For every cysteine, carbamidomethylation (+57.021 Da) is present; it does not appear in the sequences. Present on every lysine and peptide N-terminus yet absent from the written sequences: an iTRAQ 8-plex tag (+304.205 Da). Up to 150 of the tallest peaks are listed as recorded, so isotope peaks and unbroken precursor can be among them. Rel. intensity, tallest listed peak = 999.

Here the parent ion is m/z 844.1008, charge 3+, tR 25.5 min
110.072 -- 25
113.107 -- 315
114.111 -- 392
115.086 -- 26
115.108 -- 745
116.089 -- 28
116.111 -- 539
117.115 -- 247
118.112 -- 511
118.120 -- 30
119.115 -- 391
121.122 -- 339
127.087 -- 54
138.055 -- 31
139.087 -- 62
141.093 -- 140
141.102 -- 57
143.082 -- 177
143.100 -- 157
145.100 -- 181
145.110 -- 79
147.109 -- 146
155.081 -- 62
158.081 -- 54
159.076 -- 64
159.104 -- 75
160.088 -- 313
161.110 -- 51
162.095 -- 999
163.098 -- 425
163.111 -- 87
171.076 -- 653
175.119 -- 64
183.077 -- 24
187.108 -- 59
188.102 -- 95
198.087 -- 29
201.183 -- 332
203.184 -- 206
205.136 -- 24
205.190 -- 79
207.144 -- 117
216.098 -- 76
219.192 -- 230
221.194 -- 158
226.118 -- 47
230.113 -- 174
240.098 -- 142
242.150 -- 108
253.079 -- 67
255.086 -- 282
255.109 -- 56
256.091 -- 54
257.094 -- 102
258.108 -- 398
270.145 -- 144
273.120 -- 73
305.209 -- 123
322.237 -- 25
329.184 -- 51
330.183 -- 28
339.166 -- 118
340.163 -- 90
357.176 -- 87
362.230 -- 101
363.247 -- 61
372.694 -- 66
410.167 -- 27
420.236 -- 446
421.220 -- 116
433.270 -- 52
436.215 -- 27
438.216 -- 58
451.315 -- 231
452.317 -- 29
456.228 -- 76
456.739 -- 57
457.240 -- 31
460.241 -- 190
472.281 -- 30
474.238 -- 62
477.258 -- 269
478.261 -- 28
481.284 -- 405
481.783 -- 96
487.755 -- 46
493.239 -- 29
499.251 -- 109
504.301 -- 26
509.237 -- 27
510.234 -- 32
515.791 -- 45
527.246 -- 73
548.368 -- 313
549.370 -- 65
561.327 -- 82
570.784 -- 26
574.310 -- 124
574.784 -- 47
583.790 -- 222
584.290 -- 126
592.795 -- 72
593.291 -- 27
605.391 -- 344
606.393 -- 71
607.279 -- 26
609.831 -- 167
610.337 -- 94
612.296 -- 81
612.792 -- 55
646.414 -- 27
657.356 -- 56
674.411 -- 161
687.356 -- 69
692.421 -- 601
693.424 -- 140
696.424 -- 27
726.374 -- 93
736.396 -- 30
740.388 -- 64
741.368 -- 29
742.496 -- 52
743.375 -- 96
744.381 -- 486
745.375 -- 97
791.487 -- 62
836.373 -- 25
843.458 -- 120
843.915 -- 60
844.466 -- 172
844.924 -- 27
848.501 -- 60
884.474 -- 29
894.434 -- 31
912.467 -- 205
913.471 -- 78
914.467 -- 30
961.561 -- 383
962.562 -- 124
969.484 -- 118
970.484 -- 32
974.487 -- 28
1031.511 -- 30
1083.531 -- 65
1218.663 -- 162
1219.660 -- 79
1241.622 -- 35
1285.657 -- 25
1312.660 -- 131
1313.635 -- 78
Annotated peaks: 113.11 (tag reporter), 114.11 (tag reporter), 115.11 (tag reporter), 116.11 (tag reporter), 117.12 (tag reporter), 118.11 (tag reporter), 118.12 (tag reporter), 119.12 (tag reporter), 121.12 (tag reporter), 226.12 (int. GPA), 230.11 (int. TGA), 240.10 (int. P[Oxidation]GS-H2O), 255.11 (int. GNT-H2O), 258.11 (int. P[Oxidation]GS), 270.15 (int. P[Oxidation]GV), 273.12 (int. GNT), 305.21 (cleaved tag), 339.17 (int. P[Oxidation]GPA), 357.18 (int. SP[Oxidation]GV), 420.24 (b1), 436.22 (int. PP[Oxidation]GPA), 451.32 (y1), 452.32 (y1 M+1), 472.28 (y7-H2O(2+)), 477.26 (b2), 478.26 (b2 M+1), 481.28 (y7(2+)), 481.78 (y7(2+) M+1), 493.24 (int. PP[Oxidation]GPAG), 515.79 (y8-H2O(2+)), 527.25 (int. P[Oxidation]GSP[Oxidation]GV), 548.37 (y2), 549.37 (y2 M+1), 574.31 (b3), 605.39 (y3), 606.39 (y3 M+1), 609.83 (y10(2+)), 610.34 (y10(2+) M+1), 674.41 (y4-H2O), 687.36 (b4), 692.42 (y4), 693.42 (y4 M+1), 726.37 (b5-H2O), 744.38 (b5), 791.49 (y5), 848.50 (y6), 884.47 (a7), 912.47 (b7), 913.47 (b7 M+1), 914.47 (b7 M+2), 961.56 (y7), 962.56 (y7 M+1), 969.48 (b8), 970.48 (b8 M+1), 1083.53 (b9), 1218.66 (y10), 1219.66 (y10 M+1)
Peptide: DGPP[Oxidation]GPAGNTGAP[Oxidation]GSP[Oxidation]GVSGPK (75%); else something else (25%)

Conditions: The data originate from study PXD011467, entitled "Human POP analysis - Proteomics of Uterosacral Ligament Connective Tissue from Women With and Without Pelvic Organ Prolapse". Organism(s): Homo sapiens. Recorded for this sample: material: uterosacral ligament connective tissue. The protein sample was treated with trypsin for digestion. Mass spectrometer: Q Exactive.